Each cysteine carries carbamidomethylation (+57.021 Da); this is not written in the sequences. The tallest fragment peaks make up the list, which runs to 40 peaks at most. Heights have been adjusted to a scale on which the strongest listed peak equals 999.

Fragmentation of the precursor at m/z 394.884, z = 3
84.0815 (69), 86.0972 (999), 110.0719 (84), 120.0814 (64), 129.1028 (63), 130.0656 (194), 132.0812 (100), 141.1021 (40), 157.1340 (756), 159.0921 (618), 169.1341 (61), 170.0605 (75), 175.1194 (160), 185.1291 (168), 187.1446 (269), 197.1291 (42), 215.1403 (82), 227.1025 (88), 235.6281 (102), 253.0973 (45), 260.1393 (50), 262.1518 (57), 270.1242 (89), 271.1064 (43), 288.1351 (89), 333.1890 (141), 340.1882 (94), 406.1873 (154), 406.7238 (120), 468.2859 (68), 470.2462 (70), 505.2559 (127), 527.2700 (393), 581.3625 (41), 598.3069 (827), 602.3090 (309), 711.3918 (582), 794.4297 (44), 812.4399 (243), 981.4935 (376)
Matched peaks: 175.1194 [y1 +R], 262.1518 [y2 +S], 333.1890 [y3 +A], 470.2462 [y4 +H], 235.6281 [y4^2+], 527.2700 [y5 +G], 598.3069 [y6 +A], 711.3918 [y7 +L], 812.4399 [y8 +T], 406.7238 [y8^2+], 185.1291 [b2 +AL], 794.4297 [y8-H2O], 981.4935 [y9-NH3], 157.1340 [a2], 187.1446 [internal-TL-CO], 197.1291 [internal-TL-H2O], 215.1403 [internal-TL], 260.1393 [internal-WT-CO], 270.1242 [internal-WT-H2O], 288.1351 [internal-WT], 86.0972 [Imm-L/I], 110.0719 [Imm-H], 159.0921 [Imm-W]
Top hit: ALWTLAGHASR (secure, 99%)
Mods: none
Formula: C53H83N17O14
Calculated mass: 1181.6305 Da
Matched intensity: 80%
Bonds covered: 9 of 10
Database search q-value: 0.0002
Precursor neutral mass: 1181.630 Da
Residues whose order the peaks leave open: A1-L2

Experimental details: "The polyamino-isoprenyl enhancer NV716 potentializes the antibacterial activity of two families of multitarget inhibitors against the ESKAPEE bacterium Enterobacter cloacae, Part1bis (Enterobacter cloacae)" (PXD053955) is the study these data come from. The material is from Enterobacter cloacae. Sample conditions: strain: ATCC 23355; material: cell lysate; extract: streptavidin enrichment of click-labelled proteins. Peptides were produced with trypsin as the protease. Mass spectrometer: Q Exactive Plus. The software merged each recognised isotope cluster into one peak at charge 1.